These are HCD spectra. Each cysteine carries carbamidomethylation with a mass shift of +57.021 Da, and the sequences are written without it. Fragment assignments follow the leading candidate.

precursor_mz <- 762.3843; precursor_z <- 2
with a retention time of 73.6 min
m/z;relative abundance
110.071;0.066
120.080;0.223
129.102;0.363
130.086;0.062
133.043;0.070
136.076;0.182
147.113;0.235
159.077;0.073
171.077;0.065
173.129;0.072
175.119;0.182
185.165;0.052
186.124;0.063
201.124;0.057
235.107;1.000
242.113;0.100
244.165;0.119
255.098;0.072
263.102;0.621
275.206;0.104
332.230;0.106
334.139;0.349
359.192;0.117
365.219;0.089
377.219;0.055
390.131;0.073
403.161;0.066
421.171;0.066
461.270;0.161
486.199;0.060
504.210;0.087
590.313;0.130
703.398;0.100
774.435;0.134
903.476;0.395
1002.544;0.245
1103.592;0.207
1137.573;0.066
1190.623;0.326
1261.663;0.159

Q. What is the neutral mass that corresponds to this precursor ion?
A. 1522.754 Da = 2 × (m/z − 1.00728).

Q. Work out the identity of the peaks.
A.
m/z 147.113: y1 +K
m/z 275.206: y2 +K
m/z 332.230: y3 +G
m/z 461.270: y4 +E
m/z 590.313: y5 +E
m/z 703.398: y6 +L
m/z 774.435: y7 +A
m/z 903.476: y8 +E
m/z 1002.544: y9 +V
m/z 1103.592: y10 +T
m/z 1190.623: y11 +S
m/z 1261.663: y12 +A
m/z 263.102: b2 +DF
m/z 334.139: b3 +A
m/z 421.171: b4 +S
m/z 129.102: y1-H2O
m/z 130.086: y1-NH3
m/z 403.161: b4-H2O
m/z 504.210: b5-H2O
m/z 235.107: a2
m/z 159.077: int. AS
m/z 173.129: int. TV-CO
m/z 186.124: int. GK
m/z 201.124: int. TV
m/z 359.192: int. ASTV
m/z 120.080: imm. F

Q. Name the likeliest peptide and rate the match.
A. DFASTVEALEEGKK (confidence 99%)